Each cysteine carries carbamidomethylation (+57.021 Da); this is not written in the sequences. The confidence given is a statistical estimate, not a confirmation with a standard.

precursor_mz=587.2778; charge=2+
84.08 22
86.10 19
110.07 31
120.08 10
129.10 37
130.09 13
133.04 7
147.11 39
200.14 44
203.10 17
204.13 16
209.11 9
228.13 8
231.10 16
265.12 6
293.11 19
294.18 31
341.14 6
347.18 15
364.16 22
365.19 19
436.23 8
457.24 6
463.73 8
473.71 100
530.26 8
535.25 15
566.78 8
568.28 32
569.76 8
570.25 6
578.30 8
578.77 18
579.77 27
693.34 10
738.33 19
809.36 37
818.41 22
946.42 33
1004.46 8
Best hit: NIHACTICGK (prob. 0.99)
Modified residues: only the fixed ones
Elemental formula: C47H80N16O15S2
Theoretical neutral mass: 1172.5430 Da
Share of listed intensity explained: 66%
Protein: Zinc finger protein 770 (ZNF770, Q6IQ21)
Protein's organism: Homo sapiens
Observed mass: 1172.541 Da
Ions assigned:
| m/z | ion |
|---|---|
| 84.08 | imm K-NH3 |
| 86.10 | imm L/I |
| 110.07 | imm H |
| 129.10 | y1-H2O |
| 130.09 | y1-NH3 |
| 133.04 | imm C(cam) |
| 147.11 | y1 |
| 200.14 | a2 |
| 204.13 | y2 |
| 228.13 | b2 |
| 347.18 | b3-H2O |
| 364.16 | y3 |
| 365.19 | b3 |
| 436.23 | b4 |
| 473.71 | y8++ |
| 530.26 | y9++ |
| 578.30 | y5 |
| 578.77 | precursor-NH3++ |
| 738.33 | y6 |
| 809.36 | y7 |
| 946.42 | y8 |

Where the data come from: In terms of species, the sample is from Homo sapiens. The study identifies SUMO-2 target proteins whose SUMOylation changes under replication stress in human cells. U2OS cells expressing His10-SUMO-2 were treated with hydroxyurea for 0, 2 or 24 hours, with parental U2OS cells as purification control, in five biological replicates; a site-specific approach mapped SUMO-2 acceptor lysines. Sample conditions: strain: U2OS; treatment: hydroxyurea; time: 2 h; extract: His10-SUMO-2 conjugate purification (denaturing). The protease used was trypsin. Fragmentation was carried out by HCD.